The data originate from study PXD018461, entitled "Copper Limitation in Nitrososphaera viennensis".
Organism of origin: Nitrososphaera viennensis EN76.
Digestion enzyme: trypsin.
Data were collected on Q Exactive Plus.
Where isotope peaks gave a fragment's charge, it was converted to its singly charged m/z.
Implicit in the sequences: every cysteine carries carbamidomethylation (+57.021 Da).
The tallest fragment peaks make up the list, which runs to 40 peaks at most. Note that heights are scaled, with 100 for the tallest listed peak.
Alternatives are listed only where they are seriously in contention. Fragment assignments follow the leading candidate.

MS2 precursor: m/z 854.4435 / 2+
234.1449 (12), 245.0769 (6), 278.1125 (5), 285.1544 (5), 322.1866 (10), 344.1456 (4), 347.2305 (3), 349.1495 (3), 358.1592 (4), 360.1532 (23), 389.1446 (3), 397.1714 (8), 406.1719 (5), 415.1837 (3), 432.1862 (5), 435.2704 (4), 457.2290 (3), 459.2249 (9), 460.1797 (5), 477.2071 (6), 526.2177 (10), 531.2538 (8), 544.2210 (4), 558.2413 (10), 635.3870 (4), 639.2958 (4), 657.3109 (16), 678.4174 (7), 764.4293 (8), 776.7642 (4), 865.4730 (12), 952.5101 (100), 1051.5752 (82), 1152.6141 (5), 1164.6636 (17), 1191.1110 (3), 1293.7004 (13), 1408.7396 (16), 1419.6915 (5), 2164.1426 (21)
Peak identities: 322.1866 y2 +FR, 435.2704 y3 +I, 635.3870 y5 +SL, 764.4293 y6 +E, 865.4730 y7 +T, 952.5101 y8 +S, 1051.5752 y9 +V, 1164.6636 y10 +L, 1293.7004 y11 +E, 1408.7396 y12 +D, 415.1837 b4, 544.2210 b5 +E, 657.3109 b6 +L, 397.1714 b4-18, 526.2177 b5-18, 639.2958 b6-18, 245.0769 int DE, 344.1456 int VDE, 358.1592 int DEL, 457.2290 int VDEL
Peptide: EAVDELVSTESLIFR - confident
Modifications: none; Chemical formula: C75H122N18O27; Calculated monoisotopic mass: 1706.8727 Da; Precursor mass error: -0.1 ppm; Matched intensity: 69%; Backbone bonds with an ion: 10 of 14; Organism: Nitrososphaera viennensis; Measured neutral mass: 1706.872 Da